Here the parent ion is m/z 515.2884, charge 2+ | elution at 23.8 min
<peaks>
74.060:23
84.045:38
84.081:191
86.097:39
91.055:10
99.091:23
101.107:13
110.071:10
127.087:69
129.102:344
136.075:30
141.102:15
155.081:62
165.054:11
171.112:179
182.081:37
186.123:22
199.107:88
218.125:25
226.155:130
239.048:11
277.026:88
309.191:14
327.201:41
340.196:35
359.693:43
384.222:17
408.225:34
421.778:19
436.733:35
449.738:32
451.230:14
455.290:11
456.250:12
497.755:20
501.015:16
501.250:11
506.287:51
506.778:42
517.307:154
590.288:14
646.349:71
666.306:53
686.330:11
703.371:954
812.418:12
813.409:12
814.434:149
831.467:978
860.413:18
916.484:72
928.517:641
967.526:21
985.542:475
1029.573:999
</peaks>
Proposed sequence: TPKGETRQL
Chance of being right: 99%
PTMs: none; Formula: C43H76N14O15; Theoretical neutral mass: 1028.5615 Da; Precursor error: +0.8 ppm; Share of listed intensity explained: 59%; Bonds covered: 6 of 8; From protein: Active breakpoint cluster region-related protein (ABR, Q12979); Position in protein: 294-302; Species: Homo sapiens; Measured neutral mass: 1028.562 Da; Order not fixed by the main ion series: T6-Q8
Fragment matches:
831.467,y7
703.371,y6
928.517,y8
84.081,immonium K-NH3
171.112,a2
517.307,y4
814.434,y7-NH3
226.155,internal PK
199.107,b2
646.349,y5
506.287,p-H2O(2+)
506.778,p-NH3(2+)
327.201,b3
86.097,immonium L/I
84.045,immonium E-H2O
449.738,b8(2+)
74.060,a1
186.123,internal KG
384.222,b4
309.191,b3-H2O
101.107,immonium K
456.250,y8-NH3(2+)

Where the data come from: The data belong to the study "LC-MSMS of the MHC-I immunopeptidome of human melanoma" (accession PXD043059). Sample species: Homo sapiens. The sample: extract: MHC class I immunoprecipitated peptides. The spectra come from peptides that were not subjected to protease digestion. Spectra from orbitrap.